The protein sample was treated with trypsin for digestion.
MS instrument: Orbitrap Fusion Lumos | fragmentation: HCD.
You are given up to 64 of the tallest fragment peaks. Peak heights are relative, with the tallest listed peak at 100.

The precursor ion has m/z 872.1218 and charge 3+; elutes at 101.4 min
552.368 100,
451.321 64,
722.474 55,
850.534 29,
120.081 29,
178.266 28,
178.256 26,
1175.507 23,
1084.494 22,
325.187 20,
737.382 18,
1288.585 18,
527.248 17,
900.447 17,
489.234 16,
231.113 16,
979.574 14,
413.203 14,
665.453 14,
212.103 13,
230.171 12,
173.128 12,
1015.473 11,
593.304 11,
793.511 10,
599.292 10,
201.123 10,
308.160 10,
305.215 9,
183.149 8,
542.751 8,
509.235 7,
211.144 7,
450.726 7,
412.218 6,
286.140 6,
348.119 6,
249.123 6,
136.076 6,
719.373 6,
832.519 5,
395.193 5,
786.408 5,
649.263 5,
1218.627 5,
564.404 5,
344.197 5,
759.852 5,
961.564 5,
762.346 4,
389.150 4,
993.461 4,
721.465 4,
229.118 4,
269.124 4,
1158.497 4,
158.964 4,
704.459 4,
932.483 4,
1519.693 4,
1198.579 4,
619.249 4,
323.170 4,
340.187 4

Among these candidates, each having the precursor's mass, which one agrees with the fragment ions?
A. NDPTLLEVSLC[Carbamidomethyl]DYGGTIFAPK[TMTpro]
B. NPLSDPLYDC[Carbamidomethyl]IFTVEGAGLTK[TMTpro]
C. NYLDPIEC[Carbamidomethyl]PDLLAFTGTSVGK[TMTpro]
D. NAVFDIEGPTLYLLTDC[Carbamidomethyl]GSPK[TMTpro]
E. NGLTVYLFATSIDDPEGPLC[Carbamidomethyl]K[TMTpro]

(B)

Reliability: 0.99
What each peak is: y2 = 552.37, y1 = 451.32, y4 = 722.47, y6 = 850.53, immonium F = 120.08, b10 = 1175.51, b3 = 325.19, b7 = 737.38, b11 = 1288.59, b5 = 527.25, b8 = 900.45, int. DPLY = 489.23, int. FT-18 = 231.11, y7 = 979.57, int. PLSD = 413.20, y3 = 665.45, b2 = 212.10, int. LS-28 = 173.13, b9 = 1015.47, y5 = 793.51, int. LS = 201.12, b3-17 = 308.16, whole tag = 305.22, int. PL-28 = 183.15, b5-18 = 509.24, int. PL = 211.14, b4 = 412.22, int. VEG = 286.14, int. FT = 249.12, immonium Y = 136.08, b7-18 = 719.37, y6-18 = 832.52, b4-17 = 395.19, int. PLYDC[Carbamidomethyl] = 649.26, y7-18 = 961.56, int. PLYDC[Carbamidomethyl]I = 762.35, int. DC[Carbamidomethyl]I = 389.15, int. VE = 229.12, y4-18 = 704.46